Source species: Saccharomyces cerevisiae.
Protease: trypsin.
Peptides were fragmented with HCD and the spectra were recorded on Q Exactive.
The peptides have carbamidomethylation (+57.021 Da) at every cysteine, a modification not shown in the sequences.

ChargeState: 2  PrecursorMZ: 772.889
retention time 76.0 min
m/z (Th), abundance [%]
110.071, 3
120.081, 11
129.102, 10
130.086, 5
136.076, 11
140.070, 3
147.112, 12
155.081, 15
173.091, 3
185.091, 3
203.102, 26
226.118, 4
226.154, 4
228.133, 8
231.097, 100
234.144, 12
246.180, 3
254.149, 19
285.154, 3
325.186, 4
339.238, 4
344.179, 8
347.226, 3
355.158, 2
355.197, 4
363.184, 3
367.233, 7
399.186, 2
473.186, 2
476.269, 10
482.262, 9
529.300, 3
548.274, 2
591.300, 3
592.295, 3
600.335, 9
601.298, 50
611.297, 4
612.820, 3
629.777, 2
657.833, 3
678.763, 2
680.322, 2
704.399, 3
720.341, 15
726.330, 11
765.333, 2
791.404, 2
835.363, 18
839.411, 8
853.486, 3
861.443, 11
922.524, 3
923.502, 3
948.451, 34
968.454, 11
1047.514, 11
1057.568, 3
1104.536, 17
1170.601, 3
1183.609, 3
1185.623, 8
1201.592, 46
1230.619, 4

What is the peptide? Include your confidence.
TELPGVLDEDLESK
P(correct): 0.99

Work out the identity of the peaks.
147.11: y1
234.14: y2
363.18: y3
476.27: y4
591.30: y5
720.34: y6
835.36: y7
948.45: y8
1047.51: y9
1104.54: y10
1201.59: y11
601.30: y11++
657.83: y12++
231.10: b2
344.18: b3
129.10: y1-H2O
130.09: y1-NH3
592.30: y11-H2O++
203.10: a2
155.08: int(PG)
254.15: int(PGV)
367.23: int(LPGV)
473.19: int(LDED)
482.26: int(PGVLD)
611.30: int(PGVLDE)

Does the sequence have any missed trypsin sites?
None.

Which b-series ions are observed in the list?
b2 and b3.

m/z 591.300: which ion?
The signal at m/z 591.300 corresponds to y5, namely the last 5 residues (DLESK), charge 1+.